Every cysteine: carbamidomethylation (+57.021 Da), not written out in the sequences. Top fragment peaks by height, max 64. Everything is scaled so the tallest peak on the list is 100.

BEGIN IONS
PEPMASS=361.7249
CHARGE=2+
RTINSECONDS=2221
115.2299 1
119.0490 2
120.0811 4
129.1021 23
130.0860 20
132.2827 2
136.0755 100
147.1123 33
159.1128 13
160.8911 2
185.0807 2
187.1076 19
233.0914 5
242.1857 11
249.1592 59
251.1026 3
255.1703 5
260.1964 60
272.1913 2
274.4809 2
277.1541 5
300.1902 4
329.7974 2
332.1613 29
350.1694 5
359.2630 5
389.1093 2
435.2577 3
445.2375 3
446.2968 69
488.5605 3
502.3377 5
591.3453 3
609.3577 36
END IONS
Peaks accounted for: 129.1021 is y1-H2O; 130.0860 is y1-NH3; 136.0755 is imm(Y); 147.1123 is y1; 159.1128 is internal-SV-CO; 187.1076 is internal-SV; 233.0914 is internal-YS-H2O; 242.1857 is y2-H2O; 249.1592 is a2; 251.1026 is internal-YS; 260.1964 is y2; 277.1541 is b2; 300.1902 is internal-SVI; 332.1613 is internal-YSV-H2O; 350.1694 is internal-YSV; 359.2630 is y3; 446.2968 is y4; 591.3453 is y5-H2O; 609.3577 is y5
Best match: LYSVIK 80% or LYSVLK 20%
Observed mass: 721.435 Da

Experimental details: The sample under study is from Homo sapiens. The digestion used trypsin. The data were collected using HCD fragmentation.